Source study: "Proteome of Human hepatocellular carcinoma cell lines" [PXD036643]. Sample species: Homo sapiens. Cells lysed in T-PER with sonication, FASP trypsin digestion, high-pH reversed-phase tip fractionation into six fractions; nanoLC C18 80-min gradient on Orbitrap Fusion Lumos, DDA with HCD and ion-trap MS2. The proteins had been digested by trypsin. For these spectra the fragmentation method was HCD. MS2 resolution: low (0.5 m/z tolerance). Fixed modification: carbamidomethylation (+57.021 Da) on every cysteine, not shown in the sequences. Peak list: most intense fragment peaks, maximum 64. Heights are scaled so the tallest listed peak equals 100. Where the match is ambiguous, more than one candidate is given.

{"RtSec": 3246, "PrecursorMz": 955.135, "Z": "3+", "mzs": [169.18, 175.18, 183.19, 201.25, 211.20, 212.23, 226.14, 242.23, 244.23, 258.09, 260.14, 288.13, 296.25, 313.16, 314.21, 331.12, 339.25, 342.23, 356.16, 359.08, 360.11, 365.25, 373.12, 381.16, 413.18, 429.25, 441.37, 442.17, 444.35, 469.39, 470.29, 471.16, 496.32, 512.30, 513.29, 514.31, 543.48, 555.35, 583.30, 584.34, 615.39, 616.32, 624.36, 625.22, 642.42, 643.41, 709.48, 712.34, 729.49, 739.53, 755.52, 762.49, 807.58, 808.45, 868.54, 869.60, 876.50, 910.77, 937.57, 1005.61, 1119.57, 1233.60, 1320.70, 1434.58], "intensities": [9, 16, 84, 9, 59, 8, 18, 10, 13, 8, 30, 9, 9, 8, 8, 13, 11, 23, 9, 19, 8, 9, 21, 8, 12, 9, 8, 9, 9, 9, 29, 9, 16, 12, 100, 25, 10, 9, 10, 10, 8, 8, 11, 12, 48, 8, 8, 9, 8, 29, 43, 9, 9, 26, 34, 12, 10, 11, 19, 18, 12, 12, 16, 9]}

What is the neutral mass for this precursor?
The neutral mass is 2862.383 Da, from (m/z − 1.00728) × 3.

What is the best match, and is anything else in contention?
1. PIMQLAEDGASGSATNSNNHLIEPQIR	98%

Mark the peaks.
175.18 → y(1)
288.13 → y(2)
513.29 → y(4)
642.42 → y(5)
755.52 → y(6)
868.54 → y(7)
1005.61 → y(8)
1119.57 → y(9)
1233.60 → y(10)
1320.70 → y(11)
211.20 → b(2)
342.23 → b(3)
470.29 → b(4)
583.30 → b(5)
496.32 → y(4)-NH3
624.36 → y(5)-H2O
937.57 → b(9)-H2O
183.19 → a(2)
314.21 → a(3)
555.35 → a(5)
471.16 → b(4) M+1
514.31 → y(4) M+1
643.41 → y(5) M+1
869.60 → y(7) M+1

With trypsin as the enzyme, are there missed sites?
Count: 0.

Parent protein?
E3 ubiquitin-protein ligase NEDD4-like (NEDD4L, Q96PU5), residues 416 to 442.

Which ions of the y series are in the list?
y1, y2, y4, y5, y6, y7, y8, y9, y10 and y11.